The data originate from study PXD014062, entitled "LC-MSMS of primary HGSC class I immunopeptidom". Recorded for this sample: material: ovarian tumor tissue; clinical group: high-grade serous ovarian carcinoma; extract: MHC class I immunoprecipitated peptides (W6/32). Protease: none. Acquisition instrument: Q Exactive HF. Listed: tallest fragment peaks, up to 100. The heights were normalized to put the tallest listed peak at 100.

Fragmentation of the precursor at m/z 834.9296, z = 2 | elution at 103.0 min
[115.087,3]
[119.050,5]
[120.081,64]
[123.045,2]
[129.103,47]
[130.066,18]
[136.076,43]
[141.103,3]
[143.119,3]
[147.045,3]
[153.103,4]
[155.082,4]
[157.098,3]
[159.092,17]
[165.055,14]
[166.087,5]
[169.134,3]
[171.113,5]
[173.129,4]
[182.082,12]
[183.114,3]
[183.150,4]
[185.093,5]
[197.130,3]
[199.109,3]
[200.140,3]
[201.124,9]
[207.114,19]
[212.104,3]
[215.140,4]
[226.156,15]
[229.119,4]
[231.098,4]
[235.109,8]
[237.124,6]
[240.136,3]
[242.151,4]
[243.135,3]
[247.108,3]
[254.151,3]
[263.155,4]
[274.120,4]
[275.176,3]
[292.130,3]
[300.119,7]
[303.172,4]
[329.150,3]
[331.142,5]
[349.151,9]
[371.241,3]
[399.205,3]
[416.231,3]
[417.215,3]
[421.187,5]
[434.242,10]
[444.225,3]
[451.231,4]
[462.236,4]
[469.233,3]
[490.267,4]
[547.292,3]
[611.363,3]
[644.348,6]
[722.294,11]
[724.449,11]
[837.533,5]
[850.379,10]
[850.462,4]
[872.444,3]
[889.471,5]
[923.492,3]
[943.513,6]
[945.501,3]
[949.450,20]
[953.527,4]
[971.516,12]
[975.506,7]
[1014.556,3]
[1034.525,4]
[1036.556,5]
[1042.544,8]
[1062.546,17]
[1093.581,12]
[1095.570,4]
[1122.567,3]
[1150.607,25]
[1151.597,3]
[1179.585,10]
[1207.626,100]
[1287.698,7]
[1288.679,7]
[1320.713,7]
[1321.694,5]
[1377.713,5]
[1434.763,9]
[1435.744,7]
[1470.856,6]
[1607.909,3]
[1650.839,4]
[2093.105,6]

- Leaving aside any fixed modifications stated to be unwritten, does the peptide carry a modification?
  No reportable modification.

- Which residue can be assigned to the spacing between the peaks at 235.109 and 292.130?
  Gap: 57.021 | Match: glycine (G) | Residue mass: 57.021

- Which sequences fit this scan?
  SFGGLGGGSVRFGPGVAF
Assignment confidence: 99%
Close rivals: none close

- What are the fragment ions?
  {"1207.63": "y13", "120.08": "F immonium", "1150.61": "y12", "207.11": "a2", "1093.58": "y11", "1179.59": "b13", "434.24": "a5", "1434.76": "y16", "349.15": "b4", "235.11": "b2", "975.51": "b11", "1320.71": "y14", "237.12": "y2", "1036.56": "y10", "331.14": "b4-H2O", "166.09": "y1", "850.46": "y8", "490.27": "y5", "462.24": "b5", "274.12": "b3-H2O", "212.10": "internal GPG", "292.13": "b3", "1151.60": "a13", "547.29": "y6", "254.15": "internal PGV", "444.23": "b5-H2O", "1122.57": "b12"}

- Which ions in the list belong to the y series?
  y1, y2, y5, y6, y8, y10, y11, y12, y13, y14 and y16.